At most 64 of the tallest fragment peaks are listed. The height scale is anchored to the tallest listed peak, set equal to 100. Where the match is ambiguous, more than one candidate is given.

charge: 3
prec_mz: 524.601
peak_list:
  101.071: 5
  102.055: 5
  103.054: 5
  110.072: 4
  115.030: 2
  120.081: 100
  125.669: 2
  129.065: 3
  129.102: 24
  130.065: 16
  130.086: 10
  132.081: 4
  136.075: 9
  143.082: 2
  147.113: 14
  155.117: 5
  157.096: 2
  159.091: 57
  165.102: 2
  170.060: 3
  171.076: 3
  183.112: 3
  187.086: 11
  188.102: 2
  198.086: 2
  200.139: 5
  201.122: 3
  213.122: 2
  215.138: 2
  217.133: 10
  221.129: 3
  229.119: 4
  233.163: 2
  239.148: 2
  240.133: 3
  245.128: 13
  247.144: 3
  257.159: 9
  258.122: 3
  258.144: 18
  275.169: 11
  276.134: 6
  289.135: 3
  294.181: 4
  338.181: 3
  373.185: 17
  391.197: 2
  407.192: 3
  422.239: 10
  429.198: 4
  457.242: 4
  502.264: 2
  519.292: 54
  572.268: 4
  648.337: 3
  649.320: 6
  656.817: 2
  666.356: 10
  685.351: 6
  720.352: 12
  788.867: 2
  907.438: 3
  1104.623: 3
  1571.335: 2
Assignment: KYDLEAWFPFQK
Confidence: very strong, 99%
Modified residues: none; Formula: C78H106N16O19; Calculated mass: 1570.7820 Da; Intensity explained: 75%; Bond coverage: 8 of 11; Protein match: serine--tRNA ligase (DASC09_045240, A0AAV5QRX1); Position in protein: 351-362; Residues the ladder does not order: K1-D3, L4-E5
Assignments: y1+ = 147.113 | y2+ = 275.169 | y3+ = 422.239 | y4+ = 519.292 | y5+ = 666.356 | b3+ = 407.192 | b5+ = 649.320 | b6+ = 720.352 | y1-H2O+ = 129.102 | y1-NH3+ = 130.086 | y2-H2O+ = 257.159 | y2-NH3+ = 258.144 | b4-H2O+ = 502.264 | internal DL-CO = 201.122 | internal FP-CO = 217.133 | internal DL = 229.119 | internal FP = 245.128 | internal AW = 258.122 | internal FQ = 276.134 | internal PFQ = 373.185 | internal DLEA = 429.198 | Q immonium = 101.071 | E immonium = 102.055 | F immonium = 120.081 | Y immonium = 136.075 | W immonium = 159.091

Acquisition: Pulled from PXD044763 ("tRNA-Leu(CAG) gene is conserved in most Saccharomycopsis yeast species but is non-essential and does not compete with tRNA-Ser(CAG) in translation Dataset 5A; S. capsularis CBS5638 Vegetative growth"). Organism: Saccharomycopsis capsularis. Recorded for this sample: strain: CBS5638; material: cells; time: 3 days (vegetative growth); medium: YPD agar. Cleavage enzyme: trypsin. The spectra were recorded on Q Exactive. Multiply charged fragments may be listed at their singly charged m/z, since the data were charge-deconvoluted.